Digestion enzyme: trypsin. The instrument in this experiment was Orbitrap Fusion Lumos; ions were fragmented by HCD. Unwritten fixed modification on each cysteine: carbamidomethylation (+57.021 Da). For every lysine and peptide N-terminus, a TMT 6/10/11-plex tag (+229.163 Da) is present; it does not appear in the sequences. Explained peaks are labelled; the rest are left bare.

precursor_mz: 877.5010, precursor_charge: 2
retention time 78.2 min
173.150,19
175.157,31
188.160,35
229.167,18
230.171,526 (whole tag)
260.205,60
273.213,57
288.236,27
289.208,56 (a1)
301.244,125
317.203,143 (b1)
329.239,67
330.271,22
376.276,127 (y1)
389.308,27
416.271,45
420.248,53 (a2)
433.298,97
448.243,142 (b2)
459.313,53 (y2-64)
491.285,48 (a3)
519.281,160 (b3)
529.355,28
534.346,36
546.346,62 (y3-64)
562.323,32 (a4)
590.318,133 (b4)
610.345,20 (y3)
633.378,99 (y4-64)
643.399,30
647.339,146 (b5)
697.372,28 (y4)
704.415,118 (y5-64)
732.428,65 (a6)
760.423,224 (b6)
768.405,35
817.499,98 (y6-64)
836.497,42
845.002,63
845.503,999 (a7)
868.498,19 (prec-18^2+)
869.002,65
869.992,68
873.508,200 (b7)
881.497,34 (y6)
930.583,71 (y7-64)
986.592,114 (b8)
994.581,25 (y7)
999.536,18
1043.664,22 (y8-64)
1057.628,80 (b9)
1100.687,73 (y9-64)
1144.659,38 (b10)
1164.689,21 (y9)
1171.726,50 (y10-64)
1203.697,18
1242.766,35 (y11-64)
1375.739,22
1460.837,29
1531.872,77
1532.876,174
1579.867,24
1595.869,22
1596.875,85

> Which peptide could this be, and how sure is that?
SMAAGLLLASSM[+15.9949]K
Chance of being right: 99%
Alternatives: n/a

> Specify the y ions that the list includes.
y1, y3, y4, y6, y7 and y9.

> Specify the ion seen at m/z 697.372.
mz=697.372; ion=y4; description=the last 4 residues (SSMK), charge 1+

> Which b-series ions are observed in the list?
b1, b2, b3, b4, b5, b6, b7, b8, b9 and b10.

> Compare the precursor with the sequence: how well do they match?
Calculation gives m/z 877.5015, hence an error of -0.5 ppm.